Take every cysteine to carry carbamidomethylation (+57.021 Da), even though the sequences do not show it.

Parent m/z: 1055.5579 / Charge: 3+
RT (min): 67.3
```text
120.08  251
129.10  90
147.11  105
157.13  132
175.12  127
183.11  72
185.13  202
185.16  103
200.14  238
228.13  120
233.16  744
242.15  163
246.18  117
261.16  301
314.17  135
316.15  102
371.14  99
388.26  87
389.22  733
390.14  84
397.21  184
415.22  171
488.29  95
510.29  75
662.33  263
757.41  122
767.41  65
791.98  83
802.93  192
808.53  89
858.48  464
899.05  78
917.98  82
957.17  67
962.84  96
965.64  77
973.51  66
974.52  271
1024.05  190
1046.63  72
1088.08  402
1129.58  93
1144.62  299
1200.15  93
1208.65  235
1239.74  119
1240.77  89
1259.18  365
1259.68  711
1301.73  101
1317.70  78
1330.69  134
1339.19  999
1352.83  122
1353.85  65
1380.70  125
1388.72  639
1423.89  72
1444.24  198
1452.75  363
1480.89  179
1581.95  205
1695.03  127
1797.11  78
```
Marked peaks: {"175.12": "y1", "858.48": "y8", "973.51": "y9", "767.41": "y13++", "802.93": "y14++", "917.98": "y16++", "974.52": "y17++", "1024.05": "y18++", "1088.08": "y19++", "1144.62": "y20++", "1208.65": "y21++", "1259.18": "y22++", "1339.19": "y23++", "1388.72": "y24++", "1452.75": "y25++", "261.16": "b2", "389.22": "b3", "488.29": "b4", "1444.24": "y25-NH3++", "233.16": "a2", "200.14": "internal QV-CO", "228.13": "internal QV", "242.15": "internal IQ", "390.14": "internal CTQ", "120.08": "imm(F)", "1259.68": "y22++ isotope"}
Top candidate: FIQVCTQLQVLTEAFREKDTAVQGNIR 99%
Modified residues: only the fixed ones; Error: +2.2 ppm; Intensity explained: 66%; Source protein: Peflin (PEF1, Q9UBV8); Residues: 243-269; Neutral mass: 3163.652 Da; Order taken from the database: F1-I2, T12-E13, F15-K18, T20-I26
Probably co-isolated: ALETLTGALFQRPPLIAAVK, charge 2, m/z 1055.13; its peaks: y1 147.11, b2 185.13, y2 246.18, b3 314.17, y4 388.26, b4 415.22, b8 757.41, y8 808.53, b12 1301.73, y12 1352.83, y14 1480.89, y15 1581.95, y16 1695.03

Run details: Derived from Homo sapiens. Recorded for this sample: clinical group: histologically normal; time: fetal; material: ovary; extract: basic reversed-phase peptide fractionation; method: basic reversed-phase fractionation, LTQ Orbitrap Elite; fraction: 03. Proteins were subjected to digestion with trypsin. Fragment ions were generated by HCD.